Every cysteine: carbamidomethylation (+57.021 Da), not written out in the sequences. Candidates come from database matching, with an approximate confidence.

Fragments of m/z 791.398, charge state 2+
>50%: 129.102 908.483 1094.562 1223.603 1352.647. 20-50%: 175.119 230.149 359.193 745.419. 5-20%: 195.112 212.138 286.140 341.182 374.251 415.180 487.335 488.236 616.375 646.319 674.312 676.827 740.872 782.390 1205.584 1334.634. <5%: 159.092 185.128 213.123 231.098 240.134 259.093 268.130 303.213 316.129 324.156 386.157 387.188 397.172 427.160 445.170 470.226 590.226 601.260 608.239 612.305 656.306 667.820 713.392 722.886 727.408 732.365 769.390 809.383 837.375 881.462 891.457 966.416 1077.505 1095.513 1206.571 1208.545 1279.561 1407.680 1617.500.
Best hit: TKEEWYEEIAKR
Estimated confidence: 0.99
Theoretical neutral mass: 1580.7835 Da; Matched intensity: 84%; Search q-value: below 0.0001; Taxon: Sordaria macrospora; Precursor neutral mass: 1580.781 Da
Peaks accounted for:
175.119 y1
303.213 y2
374.251 y3
487.335 y4
616.375 y5
745.419 y6
908.483 y7
1094.562 y8
1223.603 y9
612.305 y9 2+
1352.647 y10
676.827 y10 2+
740.872 y11 2+
230.149 b2
359.193 b3
488.236 b4
674.312 b5
837.375 b6
966.416 b7
1208.545 b9
1407.680 b11
727.408 y6-H2O
891.457 y7-NH3
1205.584 y9-H2O
1206.571 y9-NH3
1334.634 y10-H2O
667.820 y10-H2O 2+
732.365 y11-NH3 2+
212.138 b2-H2O
213.123 b2-NH3
341.182 b3-H2O
470.226 b4-H2O
656.306 b5-H2O
646.319 a5
809.383 a6
782.390 p-H2O 2+
185.128 int(IA)
231.098 int(EE-CO)
259.093 int(EE)
316.129 int(EW)
387.188 int(KEE)
427.160 int(EEW-H2O)
445.170 int(EEW)
159.092 Imm-W

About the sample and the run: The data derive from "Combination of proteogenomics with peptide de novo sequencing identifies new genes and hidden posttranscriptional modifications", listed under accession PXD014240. Taxonomy: Sordaria macrospora. The sample: strain: R19027 (wild type); genotype: wild type; genome: PRJNA391581; material: mycelium; time: 7 days; medium: BMM liquid medium; method: trypsin digestion, pH 8. Digestion was done with trypsin.